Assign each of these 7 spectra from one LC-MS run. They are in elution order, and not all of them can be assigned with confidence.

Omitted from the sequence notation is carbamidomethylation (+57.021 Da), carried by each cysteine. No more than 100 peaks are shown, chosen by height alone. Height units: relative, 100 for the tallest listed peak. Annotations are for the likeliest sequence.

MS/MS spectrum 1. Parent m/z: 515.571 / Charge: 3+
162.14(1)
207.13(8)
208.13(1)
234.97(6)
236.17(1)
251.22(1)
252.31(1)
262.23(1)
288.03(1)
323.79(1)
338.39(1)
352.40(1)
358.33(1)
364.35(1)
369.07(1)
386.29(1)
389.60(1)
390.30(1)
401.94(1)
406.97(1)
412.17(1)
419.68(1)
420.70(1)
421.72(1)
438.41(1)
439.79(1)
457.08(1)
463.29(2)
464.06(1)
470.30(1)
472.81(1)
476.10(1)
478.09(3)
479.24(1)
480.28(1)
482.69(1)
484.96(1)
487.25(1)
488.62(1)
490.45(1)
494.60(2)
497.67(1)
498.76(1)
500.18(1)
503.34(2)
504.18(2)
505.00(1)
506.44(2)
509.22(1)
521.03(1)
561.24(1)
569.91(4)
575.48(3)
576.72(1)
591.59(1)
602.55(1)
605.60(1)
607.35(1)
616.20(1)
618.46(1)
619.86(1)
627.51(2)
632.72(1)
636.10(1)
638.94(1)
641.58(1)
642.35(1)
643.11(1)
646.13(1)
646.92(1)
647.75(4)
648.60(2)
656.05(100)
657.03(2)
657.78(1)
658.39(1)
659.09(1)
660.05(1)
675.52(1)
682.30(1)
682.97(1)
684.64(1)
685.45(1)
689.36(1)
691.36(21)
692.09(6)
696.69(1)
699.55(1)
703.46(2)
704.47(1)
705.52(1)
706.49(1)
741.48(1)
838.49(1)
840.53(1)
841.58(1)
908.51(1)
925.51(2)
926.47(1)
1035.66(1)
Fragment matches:
y8^2 463.29
y11^2 627.51
y12^2 656.05
b2 234.97
a2 207.13
Possible identities:
1) YAGDNVSYGDNNKK	99%
Mods: none
Chemical formula: C65H97N19O25
Monoisotopic mass: 1543.6903 Da
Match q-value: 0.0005

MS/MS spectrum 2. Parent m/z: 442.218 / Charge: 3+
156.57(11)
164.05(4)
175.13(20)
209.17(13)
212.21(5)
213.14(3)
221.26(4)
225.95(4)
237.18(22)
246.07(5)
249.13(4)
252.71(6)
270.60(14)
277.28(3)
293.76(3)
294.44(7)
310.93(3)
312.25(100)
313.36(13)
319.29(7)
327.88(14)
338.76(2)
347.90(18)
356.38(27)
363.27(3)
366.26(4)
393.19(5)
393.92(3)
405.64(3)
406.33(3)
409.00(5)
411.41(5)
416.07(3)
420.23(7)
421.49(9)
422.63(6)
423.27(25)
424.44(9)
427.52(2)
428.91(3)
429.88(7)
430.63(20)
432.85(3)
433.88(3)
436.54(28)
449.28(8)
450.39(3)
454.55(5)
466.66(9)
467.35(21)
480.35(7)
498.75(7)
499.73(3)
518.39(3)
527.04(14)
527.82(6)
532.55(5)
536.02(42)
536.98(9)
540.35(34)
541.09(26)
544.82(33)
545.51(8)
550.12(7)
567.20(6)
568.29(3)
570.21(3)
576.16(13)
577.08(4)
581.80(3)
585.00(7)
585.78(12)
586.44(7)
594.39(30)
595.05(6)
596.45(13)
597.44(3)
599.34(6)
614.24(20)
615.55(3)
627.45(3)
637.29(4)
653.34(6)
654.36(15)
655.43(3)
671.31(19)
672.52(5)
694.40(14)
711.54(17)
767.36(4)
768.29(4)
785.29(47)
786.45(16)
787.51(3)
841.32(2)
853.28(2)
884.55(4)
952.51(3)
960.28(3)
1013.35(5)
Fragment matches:
y1 175.13
y2 312.25
y4 540.35
y4^2 270.60
y5 654.36
y5^2 327.88
y6^2 356.38
y7^2 429.88
y8^2 480.35
y9^2 544.82
y10^2 594.39
b2 237.18
b3 366.26
b4 467.35
b5 614.24
b6 671.31
b7 785.29
b7^2 393.19
b8 884.55
b10^2 576.16
y3-H2O 423.27
y6-NH3 694.40
y9-H2O^2 536.02
b4-H2O 449.28
a2 209.17
p-H2O^3 436.54
y3-H2O 13C 424.44
b4-H2O 13C 450.39
y5 13C 655.43
b7 13C 786.45
Possible identities:
1) HVETFGNVEHR	99%
Mods: none
Chemical formula: C57H85N19O18
Monoisotopic mass: 1323.6320 Da
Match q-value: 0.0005

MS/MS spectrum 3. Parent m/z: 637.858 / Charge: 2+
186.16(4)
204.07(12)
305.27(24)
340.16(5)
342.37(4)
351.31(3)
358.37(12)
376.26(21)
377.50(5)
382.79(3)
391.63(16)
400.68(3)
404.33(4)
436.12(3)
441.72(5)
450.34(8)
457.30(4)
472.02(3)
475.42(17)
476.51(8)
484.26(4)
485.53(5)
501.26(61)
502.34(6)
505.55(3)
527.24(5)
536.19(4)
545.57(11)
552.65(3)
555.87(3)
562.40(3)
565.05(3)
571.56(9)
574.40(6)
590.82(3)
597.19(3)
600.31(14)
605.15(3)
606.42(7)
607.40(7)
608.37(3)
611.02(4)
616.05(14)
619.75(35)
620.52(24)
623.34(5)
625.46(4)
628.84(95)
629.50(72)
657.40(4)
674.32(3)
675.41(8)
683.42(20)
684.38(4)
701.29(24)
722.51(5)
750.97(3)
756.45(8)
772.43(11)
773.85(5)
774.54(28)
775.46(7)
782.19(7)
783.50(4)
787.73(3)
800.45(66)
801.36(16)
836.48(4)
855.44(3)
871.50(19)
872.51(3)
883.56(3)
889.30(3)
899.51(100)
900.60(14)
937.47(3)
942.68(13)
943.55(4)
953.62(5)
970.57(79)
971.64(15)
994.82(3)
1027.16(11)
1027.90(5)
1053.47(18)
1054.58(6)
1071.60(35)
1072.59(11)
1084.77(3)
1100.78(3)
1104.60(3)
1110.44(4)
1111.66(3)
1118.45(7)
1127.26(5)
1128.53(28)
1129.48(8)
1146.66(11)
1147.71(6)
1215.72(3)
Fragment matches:
y2 204.07
y3 305.27
y4 376.26
y5 475.42
y6 574.40
y7 675.41
y8 774.54
b5 501.26
b6 600.31
b7 701.29
b8 800.45
b9 899.51
b10 970.57
b11 1071.60
b12 1128.53
y2-H2O 186.16
y5-H2O 457.30
y7-H2O 657.40
y8-H2O 756.45
b5-NH3 484.26
b7-H2O 683.42
b8-NH3 783.50
b10-NH3 953.62
a8 772.43
y9-H2O or a9 871.50
p-H2O^2 628.84
y5 13C 476.51
b5 13C 502.34
y8 13C 775.46
b8 13C 801.36
b9 13C 900.60
b10 13C 971.64
b11 13C 1072.59
b12 13C 1129.48
Possible identities:
1) RAGTDVTVVATGK	99%
Mods: none
Chemical formula: C53H95N17O19
Monoisotopic mass: 1273.6990 Da
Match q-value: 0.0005

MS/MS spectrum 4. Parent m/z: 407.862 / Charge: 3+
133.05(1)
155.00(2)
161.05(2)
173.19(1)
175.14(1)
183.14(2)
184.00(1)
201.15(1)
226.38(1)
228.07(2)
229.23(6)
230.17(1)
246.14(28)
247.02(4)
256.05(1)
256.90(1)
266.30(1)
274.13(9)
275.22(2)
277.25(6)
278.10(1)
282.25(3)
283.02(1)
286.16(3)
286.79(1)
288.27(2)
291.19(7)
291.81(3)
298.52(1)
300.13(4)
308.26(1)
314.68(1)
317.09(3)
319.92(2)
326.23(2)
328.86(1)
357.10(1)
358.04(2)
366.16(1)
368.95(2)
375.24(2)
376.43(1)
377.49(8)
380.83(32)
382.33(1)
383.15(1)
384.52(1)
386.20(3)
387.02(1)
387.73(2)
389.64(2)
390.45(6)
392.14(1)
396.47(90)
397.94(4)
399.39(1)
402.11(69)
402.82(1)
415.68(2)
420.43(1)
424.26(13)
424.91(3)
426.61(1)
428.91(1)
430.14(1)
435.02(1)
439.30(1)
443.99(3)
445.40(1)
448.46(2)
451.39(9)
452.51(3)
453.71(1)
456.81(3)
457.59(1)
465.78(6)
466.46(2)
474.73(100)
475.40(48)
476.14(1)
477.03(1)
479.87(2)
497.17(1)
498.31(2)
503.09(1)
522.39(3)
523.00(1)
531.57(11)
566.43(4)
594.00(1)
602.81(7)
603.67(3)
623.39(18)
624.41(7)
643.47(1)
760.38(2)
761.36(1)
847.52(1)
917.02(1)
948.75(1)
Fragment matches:
y5 531.57
y9^2 424.26
b3 274.13
a3 246.14
y10^2 or y4 474.73
p-H2O^3 402.11
Possible identities:
1) SGETAGTSGEGLR	75%

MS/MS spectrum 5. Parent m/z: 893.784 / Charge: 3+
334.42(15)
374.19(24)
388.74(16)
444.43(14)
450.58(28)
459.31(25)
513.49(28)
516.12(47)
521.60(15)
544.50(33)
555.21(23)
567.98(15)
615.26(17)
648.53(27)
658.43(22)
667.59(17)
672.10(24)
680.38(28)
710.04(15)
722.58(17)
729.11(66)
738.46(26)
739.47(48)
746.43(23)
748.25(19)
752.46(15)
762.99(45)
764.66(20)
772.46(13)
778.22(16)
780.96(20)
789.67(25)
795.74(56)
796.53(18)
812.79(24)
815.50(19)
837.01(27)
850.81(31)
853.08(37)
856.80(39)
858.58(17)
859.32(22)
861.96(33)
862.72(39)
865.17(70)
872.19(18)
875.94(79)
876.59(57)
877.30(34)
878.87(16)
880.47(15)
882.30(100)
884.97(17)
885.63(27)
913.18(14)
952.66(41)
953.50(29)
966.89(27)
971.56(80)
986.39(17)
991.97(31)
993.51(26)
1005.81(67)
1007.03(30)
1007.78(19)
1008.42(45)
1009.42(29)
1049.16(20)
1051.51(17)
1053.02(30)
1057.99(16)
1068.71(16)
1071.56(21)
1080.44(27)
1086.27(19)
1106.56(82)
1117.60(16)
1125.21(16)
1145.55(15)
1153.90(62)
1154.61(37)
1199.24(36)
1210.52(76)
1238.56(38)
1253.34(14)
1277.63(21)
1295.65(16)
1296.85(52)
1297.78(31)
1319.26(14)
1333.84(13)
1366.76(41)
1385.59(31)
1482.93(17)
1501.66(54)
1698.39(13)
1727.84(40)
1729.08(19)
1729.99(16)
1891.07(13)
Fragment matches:
y3 374.19
y8 952.66
y9 1051.51
y11 1295.65
y11^2 648.53
y14^2 837.01
b8 739.47
b12 1106.56
b17 1727.84
b21^2 1080.44
b22^2 1153.90
b23^2 1210.52
y6-H2O 746.43
y11-H2O 1277.63
y8 13C 953.50
Possible identities:
1) ILPAGSEAPGNVDYPFVSTNEFLNK	90%
Mods: none
Chemical formula: C122H183N29O39
Monoisotopic mass: 2678.3228 Da
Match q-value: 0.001

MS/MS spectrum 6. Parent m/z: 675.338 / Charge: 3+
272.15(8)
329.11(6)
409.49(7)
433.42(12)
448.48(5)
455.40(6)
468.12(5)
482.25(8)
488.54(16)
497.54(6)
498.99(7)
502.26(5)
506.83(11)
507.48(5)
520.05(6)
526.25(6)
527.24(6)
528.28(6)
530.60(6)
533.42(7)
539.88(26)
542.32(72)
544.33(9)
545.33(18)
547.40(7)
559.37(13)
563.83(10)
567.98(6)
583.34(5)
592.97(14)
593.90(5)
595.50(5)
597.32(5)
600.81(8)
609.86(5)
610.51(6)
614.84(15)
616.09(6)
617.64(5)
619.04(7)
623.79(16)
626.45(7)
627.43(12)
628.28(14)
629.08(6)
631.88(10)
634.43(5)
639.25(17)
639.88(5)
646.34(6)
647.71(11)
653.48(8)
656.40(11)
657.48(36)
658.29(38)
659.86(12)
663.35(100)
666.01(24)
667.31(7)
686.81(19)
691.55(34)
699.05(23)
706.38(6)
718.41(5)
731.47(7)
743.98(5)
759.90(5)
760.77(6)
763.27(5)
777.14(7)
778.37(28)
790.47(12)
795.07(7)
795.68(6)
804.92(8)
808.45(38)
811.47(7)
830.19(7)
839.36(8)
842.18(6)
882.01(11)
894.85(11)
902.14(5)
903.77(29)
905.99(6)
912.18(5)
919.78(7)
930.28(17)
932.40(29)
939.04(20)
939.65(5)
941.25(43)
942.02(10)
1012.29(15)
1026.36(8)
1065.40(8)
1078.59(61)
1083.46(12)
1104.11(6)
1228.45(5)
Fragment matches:
y8 778.37
y9 941.25
y13^2 663.35
y16^2 804.92
b7 628.28
b12 1083.46
b12^2 542.32
b13^2 623.79
b19^2 903.77
y19-H2O^2 932.40
b13-H2O^2 614.84
b14-H2O^2 658.29
b15-H2O^2 686.81
b19-H2O^2 894.85
b20-H2O^2 930.28
y10^2 or b11^2 506.83
y14^2 or b8 699.05
y10 or b11 1012.29
b7 13C 629.08
Possible identities:
1) AASDALVAALEAYSGADTEAK	90%
Mods: none
Chemical formula: C86H138N22O34
Monoisotopic mass: 2022.9746 Da
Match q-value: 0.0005

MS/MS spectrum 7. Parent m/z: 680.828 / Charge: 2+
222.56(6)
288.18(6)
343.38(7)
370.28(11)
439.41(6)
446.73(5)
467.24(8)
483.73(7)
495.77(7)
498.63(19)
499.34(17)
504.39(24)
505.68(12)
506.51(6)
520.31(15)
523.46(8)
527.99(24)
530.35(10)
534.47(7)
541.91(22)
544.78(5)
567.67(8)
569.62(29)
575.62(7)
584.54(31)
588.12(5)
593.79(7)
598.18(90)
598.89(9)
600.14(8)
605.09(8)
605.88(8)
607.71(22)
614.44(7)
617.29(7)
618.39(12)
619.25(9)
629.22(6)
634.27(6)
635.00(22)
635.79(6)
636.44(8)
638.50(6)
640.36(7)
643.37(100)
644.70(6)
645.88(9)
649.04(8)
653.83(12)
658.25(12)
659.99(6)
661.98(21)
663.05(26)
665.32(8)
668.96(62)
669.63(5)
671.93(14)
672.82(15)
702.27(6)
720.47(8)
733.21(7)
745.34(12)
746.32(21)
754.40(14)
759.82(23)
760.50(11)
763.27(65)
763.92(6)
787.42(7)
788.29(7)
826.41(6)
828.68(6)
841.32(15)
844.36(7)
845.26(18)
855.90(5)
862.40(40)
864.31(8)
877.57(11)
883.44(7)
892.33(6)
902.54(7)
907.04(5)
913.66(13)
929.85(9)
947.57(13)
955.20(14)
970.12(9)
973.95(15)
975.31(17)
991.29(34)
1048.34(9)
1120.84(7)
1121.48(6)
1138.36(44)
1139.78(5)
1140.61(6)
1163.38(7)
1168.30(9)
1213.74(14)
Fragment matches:
y3 370.28
y4 499.34
y5 598.18
y7 754.40
y8 841.32
b4 520.31
b7 763.27
b8 862.40
b9 991.29
b10 1138.36
b7-H2O 745.34
b7-NH3 746.32
b8-H2O 844.36
b8-NH3 845.26
b10-NH3 1121.48
p-H2O^2 671.93
Possible identities:
1) YNLESGVVEFFG	99%
Mods: none
Chemical formula: C64H89N13O20
Monoisotopic mass: 1359.6347 Da
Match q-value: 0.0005

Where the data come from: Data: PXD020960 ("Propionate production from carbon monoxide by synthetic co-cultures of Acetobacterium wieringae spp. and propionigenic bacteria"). The study covers Acetobacterium wieringae and Anaerotignum neopropionicum DSM 3847. Sample details: strain: Acetobacterium wieringae strain JM + Anaerotignum neopropionicum DSM 3847; material: cell pellet; treatment: carbon monoxide with 20 mM acetate; medium: basal medium with 1 mM formate, 0.1 g/L yeast extract, 20 mM acetate, CO/N2/CO2 (50:30:20) headspace; time: day 15; extract: SDS lysate, in-gel trypsin digest; fraction: gel slice 3. The protein sample was treated with trypsin for digestion. Mass spectrometer: LTQ Orbitrap. Fragmentation method: CID. Fragment tolerance: 0.5 m/z.